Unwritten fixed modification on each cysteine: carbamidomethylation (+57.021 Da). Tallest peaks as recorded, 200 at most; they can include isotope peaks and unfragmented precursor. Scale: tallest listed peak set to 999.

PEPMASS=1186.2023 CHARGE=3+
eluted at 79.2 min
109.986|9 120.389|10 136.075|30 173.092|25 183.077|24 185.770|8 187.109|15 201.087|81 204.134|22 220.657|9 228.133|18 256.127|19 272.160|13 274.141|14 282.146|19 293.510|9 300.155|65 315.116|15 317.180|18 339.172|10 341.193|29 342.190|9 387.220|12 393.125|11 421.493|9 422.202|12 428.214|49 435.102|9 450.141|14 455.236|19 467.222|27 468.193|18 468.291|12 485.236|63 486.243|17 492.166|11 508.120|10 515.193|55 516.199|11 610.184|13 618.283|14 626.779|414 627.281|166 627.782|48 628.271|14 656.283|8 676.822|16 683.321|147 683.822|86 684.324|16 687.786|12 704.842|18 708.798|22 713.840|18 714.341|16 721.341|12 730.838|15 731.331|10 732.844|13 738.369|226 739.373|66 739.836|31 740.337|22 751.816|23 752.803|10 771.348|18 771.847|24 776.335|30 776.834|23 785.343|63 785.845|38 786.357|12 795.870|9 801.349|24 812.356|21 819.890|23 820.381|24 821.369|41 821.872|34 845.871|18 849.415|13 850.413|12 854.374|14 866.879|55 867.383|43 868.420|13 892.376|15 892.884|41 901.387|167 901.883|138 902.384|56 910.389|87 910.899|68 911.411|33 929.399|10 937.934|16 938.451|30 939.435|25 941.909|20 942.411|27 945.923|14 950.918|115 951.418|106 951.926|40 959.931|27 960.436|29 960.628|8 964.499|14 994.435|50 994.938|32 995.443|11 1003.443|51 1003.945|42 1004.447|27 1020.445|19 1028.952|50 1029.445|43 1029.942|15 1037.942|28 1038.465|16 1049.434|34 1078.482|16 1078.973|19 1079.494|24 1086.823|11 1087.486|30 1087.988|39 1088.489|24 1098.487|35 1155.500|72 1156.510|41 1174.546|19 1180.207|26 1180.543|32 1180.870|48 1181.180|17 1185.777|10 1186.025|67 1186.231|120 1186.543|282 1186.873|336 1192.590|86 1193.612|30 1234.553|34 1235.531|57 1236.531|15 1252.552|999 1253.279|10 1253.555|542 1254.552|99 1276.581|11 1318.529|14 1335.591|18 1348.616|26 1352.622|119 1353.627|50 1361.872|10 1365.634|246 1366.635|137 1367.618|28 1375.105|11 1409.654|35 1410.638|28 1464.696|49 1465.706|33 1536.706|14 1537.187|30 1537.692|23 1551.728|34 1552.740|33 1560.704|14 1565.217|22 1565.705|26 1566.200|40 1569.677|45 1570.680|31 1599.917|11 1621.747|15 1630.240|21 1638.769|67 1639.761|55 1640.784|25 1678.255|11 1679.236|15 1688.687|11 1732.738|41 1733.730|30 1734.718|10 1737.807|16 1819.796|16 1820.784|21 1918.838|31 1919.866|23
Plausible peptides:
#1 [Acetyl]-SAVQGPPERDLCGCYSVSSVLPGCAEPWNHGK, probability 99%
Modified residues: acetylation on the N-terminus | Elemental formula: C151H230N44O50S3 | Calculated mass: 3555.5970 Da | Precursor mass error: -3.3 ppm | Bonds covered: 23 of 31 | Source protein: Immunoglobulin heavy constant alpha 1 (IGHA1, P01876) | Position in protein: 169-200 | Protein's organism: Homo sapiens | Measured neutral mass: 3555.585 Da
Matched peaks: 204.13 y2 | 341.19 y3 | 455.24 y4 | 738.37 y6 | 938.45 y8 | 1098.49 y9 | 1155.50 y10 | 1252.55 y11 | 626.78 y11^2+ | 1365.63 y12 | 683.32 y12^2+ | 1464.70 y13 | 1551.73 y14 | 1638.77 y15 | 819.89 y15^2+ | 1375.11 y24^2+ | 1536.71 y27^2+ | 1565.22 y28^2+ | 201.09 b2 | 300.16 b3 | 428.21 b4 | 485.24 b5 | 1192.59 b11 | 1352.62 b12 | 676.82 b12^2+ | 1409.65 b13 | 1569.68 b14 | 785.34 b14^2+ | 1732.74 b15 | 866.88 b15^2+ | 1819.80 b16 | 910.39 b16^2+ | 1918.84 b17 | 959.93 b17^2+ | 1003.44 b18^2+ | 187.11 y2-NH3 | 721.34 y6-NH3 | 1234.55 y11-H2O | 1235.53 y11-NH3 | 1348.62 y12-NH3 | 1621.75 y15-NH3 | 183.08 b2-H2O | 282.15 b3-H2O | 467.22 b5-H2O | 1335.59 b12-NH3 | 776.34 b14-H2O^2+ | 901.39 b16-H2O^2+ | 950.92 b17-H2O^2+ | 994.44 b18-H2O^2+ | 1037.94 b19-H2O^2+ | 1087.49 b20-H2O^2+ | 173.09 a2 | 272.16 a3 | 1180.21 p-H2O^3+ | 228.13 int(VQ) | 256.13 int(SVS-H2O) | 274.14 int(SVS) | 515.19 int(PGCAE) | 771.35 int(PERDLC) | 136.08 Y immonium | 486.24 b5 isotope | 516.20 int(PGCAE) isotope | 627.28 y11^2+ isotope | 627.78 y11^2+ 2nd isotope | 683.82 y12^2+ isotope | 684.32 y12^2+ 2nd isotope | 739.37 y6 isotope | 776.83 b14-H2O^2+ isotope | 785.85 b14^2+ isotope | 867.38 b15^2+ isotope | 901.88 b16-H2O^2+ isotope | 902.38 b16-H2O^2+ 2nd isotope | 910.90 b16^2+ isotope | 951.42 b17-H2O^2+ isotope | 951.93 b17-H2O^2+ 2nd isotope | 960.44 b17^2+ isotope | 994.94 b18-H2O^2+ isotope | 995.44 b18-H2O^2+ 2nd isotope | 1003.95 b18^2+ isotope | 1004.45 b18^2+ 2nd isotope | 1087.99 b20-H2O^2+ isotope | 1088.49 b20-H2O^2+ 2nd isotope | 1156.51 y10 isotope | 1180.54 p-H2O^3+ isotope | 1180.87 p-H2O^3+ 2nd isotope | 1236.53 y11-NH3 isotope | 1253.56 y11 isotope | 1254.55 y11 2nd isotope | 1353.63 b12 isotope | 1366.64 y12 isotope | 1465.71 y13 isotope | 1552.74 y14 isotope | 1570.68 b14 isotope | 1639.76 y15 isotope | 1733.73 b15 isotope | 1820.78 b16 isotope

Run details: The sample originates from Homo sapiens. Proteolysis: trypsin. Fragmentation = HCD.